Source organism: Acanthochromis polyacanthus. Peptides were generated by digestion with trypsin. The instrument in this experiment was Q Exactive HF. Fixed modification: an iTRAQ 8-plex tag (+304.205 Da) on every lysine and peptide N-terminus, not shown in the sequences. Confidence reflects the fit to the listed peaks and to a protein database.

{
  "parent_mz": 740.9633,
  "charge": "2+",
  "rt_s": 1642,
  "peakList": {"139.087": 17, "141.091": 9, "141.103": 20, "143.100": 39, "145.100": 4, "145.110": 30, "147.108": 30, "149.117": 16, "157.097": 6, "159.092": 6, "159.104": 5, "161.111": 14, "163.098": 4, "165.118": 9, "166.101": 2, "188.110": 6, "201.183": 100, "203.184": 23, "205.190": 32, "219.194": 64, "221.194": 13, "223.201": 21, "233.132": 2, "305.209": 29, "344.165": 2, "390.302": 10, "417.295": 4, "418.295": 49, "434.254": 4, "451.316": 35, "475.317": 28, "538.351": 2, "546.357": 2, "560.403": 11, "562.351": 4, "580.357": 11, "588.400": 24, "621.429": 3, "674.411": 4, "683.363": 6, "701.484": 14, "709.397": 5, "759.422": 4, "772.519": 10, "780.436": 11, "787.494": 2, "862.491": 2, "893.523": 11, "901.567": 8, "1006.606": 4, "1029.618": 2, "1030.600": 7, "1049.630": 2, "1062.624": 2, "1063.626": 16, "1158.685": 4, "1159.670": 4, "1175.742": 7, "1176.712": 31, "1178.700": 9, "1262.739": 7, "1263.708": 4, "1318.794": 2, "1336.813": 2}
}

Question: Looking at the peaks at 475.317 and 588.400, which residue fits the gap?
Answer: A residue mass of 113.084, that of leucine or isoleucine (L/I), matches the observed gap of 113.083.

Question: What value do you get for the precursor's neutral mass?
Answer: Neutral mass: 1479.912 Da; formula: (m/z − 1.00728) × 2.

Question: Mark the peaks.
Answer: 451.316 [y1], 580.357 [y2], 709.397 [y3], 780.436 [y4], 893.523 [y5], 1006.606 [y6], 1063.626 [y7], 418.295 [b1], 475.317 [b2], 588.400 [b3], 701.484 [b4], 772.519 [b5], 901.567 [b6], 1030.600 [b7], 562.351 [y2-H2O], 390.302 [a1], 560.403 [a3], 305.209 [intact tag]

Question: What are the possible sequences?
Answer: {"LGILAEEK": "99%"}

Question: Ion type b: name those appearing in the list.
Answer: b1, b2, b3, b4, b5, b6 and b7.

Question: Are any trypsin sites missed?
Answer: Missed cleavages: none.

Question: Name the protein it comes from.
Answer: Spectrin alpha chain, non-erythrocytic 1 (A0A3Q1EVZ1), residues 442 to 449.